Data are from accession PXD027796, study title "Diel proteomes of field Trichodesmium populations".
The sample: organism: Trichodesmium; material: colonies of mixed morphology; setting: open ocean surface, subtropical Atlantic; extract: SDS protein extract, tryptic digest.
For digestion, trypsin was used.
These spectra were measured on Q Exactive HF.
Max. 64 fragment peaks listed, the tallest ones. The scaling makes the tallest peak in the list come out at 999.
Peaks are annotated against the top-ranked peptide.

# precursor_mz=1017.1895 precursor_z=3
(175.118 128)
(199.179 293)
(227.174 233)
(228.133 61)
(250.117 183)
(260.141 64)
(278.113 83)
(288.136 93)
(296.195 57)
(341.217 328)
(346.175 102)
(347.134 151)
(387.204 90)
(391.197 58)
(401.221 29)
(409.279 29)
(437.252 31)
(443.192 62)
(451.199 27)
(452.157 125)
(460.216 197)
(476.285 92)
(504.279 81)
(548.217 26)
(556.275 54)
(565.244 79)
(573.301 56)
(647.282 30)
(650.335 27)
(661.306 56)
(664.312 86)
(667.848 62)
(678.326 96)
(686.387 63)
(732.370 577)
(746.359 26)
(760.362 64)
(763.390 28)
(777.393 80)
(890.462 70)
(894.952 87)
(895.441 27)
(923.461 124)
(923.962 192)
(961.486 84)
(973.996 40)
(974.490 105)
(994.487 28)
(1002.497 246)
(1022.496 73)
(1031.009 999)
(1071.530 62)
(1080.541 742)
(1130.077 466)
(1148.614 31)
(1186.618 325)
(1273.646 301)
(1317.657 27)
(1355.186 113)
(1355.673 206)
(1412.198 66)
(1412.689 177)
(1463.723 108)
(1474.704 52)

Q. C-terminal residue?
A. R, that is, arginine.

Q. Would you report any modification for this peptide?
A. Yes. To report: propionamide on C5.

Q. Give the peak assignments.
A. 175.118: y1, 437.252: y3, 1148.614: y10, 667.848: y11(2+), 1463.723: y12, 732.370: y12(2+), 894.952: y15(2+), 923.461: y16(2+), 1002.497: y18(2+), 1031.009: y19(2+), 1080.541: y20(2+), 1130.077: y21(2+), 1186.618: y22(2+), 1273.646: y23(2+), 1412.198: y25(2+), 227.174: b2, 341.217: b3, 504.279: b4, 678.326: b5, 961.486: y8-17, 1317.657: y11-17, 1022.496: y19-17(2+), 1071.530: y20-18(2+), 661.306: b5-17, 199.179: a2, 476.285: a4, 650.335: a5, 228.133: internal IN, 250.117: internal NY-28, 260.141: internal C[Propionamide]L-28, 278.113: internal NY, 288.136: internal C[Propionamide]L, 387.204: internal C[Propionamide]LV, 391.197: internal INY, 451.199: internal YC[Propionamide]L, 452.157: internal NYC[Propionamide], 565.244: internal INYC[Propionamide], 923.962: y16(2+) 13C, 1412.689: y25(2+) 13C

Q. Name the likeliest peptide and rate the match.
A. LINYC[Propionamide]LVVGGTGPLDEWGIAGQREVYR
Est. probability: 90%

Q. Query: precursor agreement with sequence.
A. Computed m/z 1017.1903, giving -0.8 ppm error.

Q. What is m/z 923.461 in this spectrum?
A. The identity of the m/z 923.461 peak is y16(2+): the last 16 residues (GPLDEWGIAGQREVYR), charge 2+.